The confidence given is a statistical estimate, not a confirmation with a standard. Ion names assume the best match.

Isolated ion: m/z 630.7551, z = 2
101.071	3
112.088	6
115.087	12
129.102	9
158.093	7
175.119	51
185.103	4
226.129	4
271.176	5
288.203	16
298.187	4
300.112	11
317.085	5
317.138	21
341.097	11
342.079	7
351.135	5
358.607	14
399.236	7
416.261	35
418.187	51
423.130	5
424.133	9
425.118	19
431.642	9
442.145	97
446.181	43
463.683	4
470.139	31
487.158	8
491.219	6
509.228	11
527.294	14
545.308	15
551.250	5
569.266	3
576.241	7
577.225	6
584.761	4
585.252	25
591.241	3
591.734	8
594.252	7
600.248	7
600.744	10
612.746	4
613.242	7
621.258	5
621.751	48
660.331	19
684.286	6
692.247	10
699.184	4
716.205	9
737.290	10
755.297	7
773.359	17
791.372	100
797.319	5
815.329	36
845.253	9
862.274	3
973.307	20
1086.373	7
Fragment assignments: no ion series assigned
Best hit: no reliable match
Measured neutral mass: 1259.496 Da

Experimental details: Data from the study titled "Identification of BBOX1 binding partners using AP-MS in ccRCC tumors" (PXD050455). Source organism: Homo sapiens. Conditions of this sample: material: cell-derived xenograft tumor; extract: HA-agarose immunoprecipitate, tryptic digest. Protein cleavage by trypsin. Mass spectrometer Q Exactive HF, fragmentation HCD.